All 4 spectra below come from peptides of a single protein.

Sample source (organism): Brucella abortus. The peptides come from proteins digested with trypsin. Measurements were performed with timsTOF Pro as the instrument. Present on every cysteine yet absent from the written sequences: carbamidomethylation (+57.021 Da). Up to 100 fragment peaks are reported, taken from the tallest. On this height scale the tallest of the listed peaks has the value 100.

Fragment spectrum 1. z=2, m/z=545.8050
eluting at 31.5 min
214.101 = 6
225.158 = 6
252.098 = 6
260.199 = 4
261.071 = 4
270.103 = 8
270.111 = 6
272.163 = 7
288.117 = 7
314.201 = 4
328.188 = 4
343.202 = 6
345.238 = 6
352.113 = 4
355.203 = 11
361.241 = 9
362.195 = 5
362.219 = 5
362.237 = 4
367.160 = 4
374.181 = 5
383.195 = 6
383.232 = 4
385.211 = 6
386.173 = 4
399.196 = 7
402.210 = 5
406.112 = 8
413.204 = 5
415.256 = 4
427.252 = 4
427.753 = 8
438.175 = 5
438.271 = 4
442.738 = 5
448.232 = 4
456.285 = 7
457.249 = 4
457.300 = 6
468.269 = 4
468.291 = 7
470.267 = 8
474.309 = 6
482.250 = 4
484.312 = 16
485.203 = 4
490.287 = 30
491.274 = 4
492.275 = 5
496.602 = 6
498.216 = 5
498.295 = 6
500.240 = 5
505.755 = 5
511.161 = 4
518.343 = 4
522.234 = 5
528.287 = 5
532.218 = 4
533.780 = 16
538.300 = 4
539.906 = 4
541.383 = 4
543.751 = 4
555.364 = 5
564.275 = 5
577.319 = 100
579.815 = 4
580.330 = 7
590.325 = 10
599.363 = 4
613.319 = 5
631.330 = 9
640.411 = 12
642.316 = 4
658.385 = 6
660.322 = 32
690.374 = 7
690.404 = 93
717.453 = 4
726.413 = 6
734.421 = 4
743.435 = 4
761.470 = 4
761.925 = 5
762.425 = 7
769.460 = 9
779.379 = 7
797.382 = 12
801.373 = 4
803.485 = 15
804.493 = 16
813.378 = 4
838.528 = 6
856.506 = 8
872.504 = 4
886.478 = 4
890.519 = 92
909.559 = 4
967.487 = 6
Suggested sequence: AESLISETLK (prob. 0.99)
Peak annotations:
y2	260.199
y3	361.241
y4	490.287
y5	577.319
y6	690.404
y7	803.485
y8	890.519
b3	288.117
y8-H2O	872.504
b3-H2O	270.111
b4-H2O	383.195
Likely interfering peptide: LKVDLVGLHPDTAEK (3+), giving b4 456.285, y6 660.322, y7 797.382, y9 967.487

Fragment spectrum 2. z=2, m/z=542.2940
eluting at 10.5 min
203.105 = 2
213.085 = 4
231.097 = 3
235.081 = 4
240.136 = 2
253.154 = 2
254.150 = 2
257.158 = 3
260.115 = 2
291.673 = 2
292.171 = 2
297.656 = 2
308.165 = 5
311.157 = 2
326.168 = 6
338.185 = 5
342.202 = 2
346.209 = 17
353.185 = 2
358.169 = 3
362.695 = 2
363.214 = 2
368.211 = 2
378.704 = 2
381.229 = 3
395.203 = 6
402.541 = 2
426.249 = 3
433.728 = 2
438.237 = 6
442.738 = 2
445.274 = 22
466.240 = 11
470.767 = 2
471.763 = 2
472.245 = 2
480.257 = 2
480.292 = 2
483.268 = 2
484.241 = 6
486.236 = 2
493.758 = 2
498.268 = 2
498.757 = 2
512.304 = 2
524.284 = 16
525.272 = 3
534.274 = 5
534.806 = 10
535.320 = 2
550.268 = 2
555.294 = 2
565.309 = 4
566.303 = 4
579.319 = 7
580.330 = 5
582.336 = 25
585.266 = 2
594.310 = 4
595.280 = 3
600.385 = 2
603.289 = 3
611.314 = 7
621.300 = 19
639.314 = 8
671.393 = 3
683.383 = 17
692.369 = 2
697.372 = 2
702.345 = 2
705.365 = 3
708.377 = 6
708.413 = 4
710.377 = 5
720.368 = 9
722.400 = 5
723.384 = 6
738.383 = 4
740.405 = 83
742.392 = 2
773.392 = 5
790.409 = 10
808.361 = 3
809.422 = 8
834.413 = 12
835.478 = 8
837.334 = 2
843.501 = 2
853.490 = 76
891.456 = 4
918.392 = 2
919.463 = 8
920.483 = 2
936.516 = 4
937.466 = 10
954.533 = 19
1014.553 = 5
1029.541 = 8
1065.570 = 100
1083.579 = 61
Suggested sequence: ETLGTHVAQK (prob. 0.99)
Peak annotations:
y3	346.209
y4	445.274
y5	582.336
y5++	291.673
y6	683.383
y7	740.405
y8	853.490
y9	954.533
b2	231.097
b6	639.314
b7	738.383
b8	809.422
b9	937.466
y5-NH3	565.309
y7-H2O	722.400
y7-NH3	723.384
y8-H2O	835.478
y9-H2O	936.516
b2-H2O	213.085
b3-H2O	326.168
b5-H2O	484.241
b6-H2O	621.300
b6-H2O++	311.157
b7-H2O	720.368
b9-H2O	919.463
a2	203.105
a6	611.314
prec	1083.579
internal-THV	338.185
internal-GTHV	395.203

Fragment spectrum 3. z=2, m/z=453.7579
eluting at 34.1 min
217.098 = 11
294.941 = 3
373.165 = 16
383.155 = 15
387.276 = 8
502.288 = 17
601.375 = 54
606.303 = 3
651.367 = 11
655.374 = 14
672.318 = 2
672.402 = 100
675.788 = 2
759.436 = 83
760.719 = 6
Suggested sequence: FSAVDLVR (prob. 0.99)
Peak annotations:
y3	387.276
y5	601.375
y6	672.402
y7	759.436
y6-NH3	655.374
b2-H2O	217.098

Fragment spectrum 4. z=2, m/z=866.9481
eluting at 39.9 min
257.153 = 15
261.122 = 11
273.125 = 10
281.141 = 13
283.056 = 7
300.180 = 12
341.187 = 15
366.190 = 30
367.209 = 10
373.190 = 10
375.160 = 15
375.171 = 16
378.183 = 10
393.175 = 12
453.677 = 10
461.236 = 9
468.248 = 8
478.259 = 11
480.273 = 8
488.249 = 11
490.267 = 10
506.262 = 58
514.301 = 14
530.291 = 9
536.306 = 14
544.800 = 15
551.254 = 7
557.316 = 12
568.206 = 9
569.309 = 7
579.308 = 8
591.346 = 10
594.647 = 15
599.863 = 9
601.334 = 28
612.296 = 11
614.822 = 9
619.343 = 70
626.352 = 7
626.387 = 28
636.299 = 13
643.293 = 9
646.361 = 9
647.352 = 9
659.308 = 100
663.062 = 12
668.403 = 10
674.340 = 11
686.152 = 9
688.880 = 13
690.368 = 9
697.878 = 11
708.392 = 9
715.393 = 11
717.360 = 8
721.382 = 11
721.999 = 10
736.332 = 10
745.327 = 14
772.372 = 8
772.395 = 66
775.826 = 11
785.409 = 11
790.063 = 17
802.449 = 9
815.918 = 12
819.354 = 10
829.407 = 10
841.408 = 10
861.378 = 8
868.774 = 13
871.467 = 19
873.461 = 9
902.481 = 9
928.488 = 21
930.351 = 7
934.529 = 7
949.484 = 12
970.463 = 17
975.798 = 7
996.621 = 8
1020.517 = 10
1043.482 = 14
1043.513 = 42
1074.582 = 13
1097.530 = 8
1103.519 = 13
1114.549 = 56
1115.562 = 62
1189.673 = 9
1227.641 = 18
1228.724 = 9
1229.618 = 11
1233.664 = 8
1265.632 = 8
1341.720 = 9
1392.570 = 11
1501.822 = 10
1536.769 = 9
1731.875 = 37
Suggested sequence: ASSFLIADGVLPSNEGR (prob. 0.99)
Peak annotations:
y6	659.308
y7	772.395
y8	871.467
y9	928.488
y10	1043.513
y11	1114.549
y12	1227.641
b4	393.175
b5	506.262
b6	619.343
b7	690.368
b11	1074.582
y11-NH3	1097.530
b4-H2O	375.171
b5-H2O	488.249
b6-H2O	601.334
a6	591.346

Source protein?
Alanine--tRNA ligase (alaS, Q57CU0).

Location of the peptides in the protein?
ASSFLIADGVLPSNEGR (282-298), AESLISETLK (344-353), ETLGTHVAQK (576-585), FSAVDLVR (838-845).

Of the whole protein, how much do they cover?
Of the 885 residues in the protein, the peptides cover 45, or 5%.